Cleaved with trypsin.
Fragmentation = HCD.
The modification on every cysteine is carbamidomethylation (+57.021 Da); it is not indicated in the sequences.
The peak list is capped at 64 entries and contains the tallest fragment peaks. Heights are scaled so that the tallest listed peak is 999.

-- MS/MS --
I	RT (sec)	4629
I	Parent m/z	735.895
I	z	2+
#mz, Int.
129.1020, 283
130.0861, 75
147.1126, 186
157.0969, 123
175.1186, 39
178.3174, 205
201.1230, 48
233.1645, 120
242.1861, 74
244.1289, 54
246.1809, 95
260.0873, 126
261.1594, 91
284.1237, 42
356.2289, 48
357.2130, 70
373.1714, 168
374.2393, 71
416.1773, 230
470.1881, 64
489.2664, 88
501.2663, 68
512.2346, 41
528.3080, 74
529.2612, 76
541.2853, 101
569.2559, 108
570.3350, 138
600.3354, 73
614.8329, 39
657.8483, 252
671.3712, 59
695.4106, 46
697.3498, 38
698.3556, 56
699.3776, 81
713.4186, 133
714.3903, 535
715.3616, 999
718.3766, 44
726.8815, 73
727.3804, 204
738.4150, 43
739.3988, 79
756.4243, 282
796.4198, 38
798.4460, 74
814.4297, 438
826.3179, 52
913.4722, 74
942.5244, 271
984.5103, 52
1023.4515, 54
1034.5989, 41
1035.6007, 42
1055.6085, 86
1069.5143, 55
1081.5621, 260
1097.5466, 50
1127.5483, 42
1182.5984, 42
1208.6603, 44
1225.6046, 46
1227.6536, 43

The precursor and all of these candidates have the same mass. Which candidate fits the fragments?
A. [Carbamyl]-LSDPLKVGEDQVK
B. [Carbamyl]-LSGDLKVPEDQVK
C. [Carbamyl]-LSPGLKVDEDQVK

The answer is B. Number of matched b and y ions: 10 for A, 18 for B and 10 for C.

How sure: high
Ions assigned:
| m/z | ion |
|---|---|
| 147.1126 | y1 |
| 246.1809 | y2 |
| 374.2393 | y3 |
| 489.2664 | y4 |
| 715.3616 | y6 |
| 814.4297 | y7 |
| 942.5244 | y8 |
| 1055.6085 | y9 |
| 528.3080 | y9^2 |
| 1227.6536 | y11 |
| 657.8483 | y12^2 |
| 157.0969 | b1 |
| 244.1289 | b2 |
| 416.1773 | b4 |
| 529.2612 | b5 |
| 756.4243 | b7 |
| 1097.5466 | b10 |
| 1225.6046 | b11 |
| 130.0861 | y1-17 |
| 356.2289 | y3-18 |
| 357.2130 | y3-17 |
| 697.3498 | y6-18 |
| 796.4198 | y7-18 |
| 738.4150 | b7-18 |
| 739.3988 | b7-17 |
| 129.1020 | a1 |
| 501.2663 | a5 |
| 726.8815 | parent-18^2 |
| 727.3804 | parent-17^2 |
| 242.1861 | LK internal |
| 260.0873 | SGD internal |
| 373.1714 | SGDL internal |
| 470.1881 | PEDQ internal |
| 569.2559 | PEDQV internal |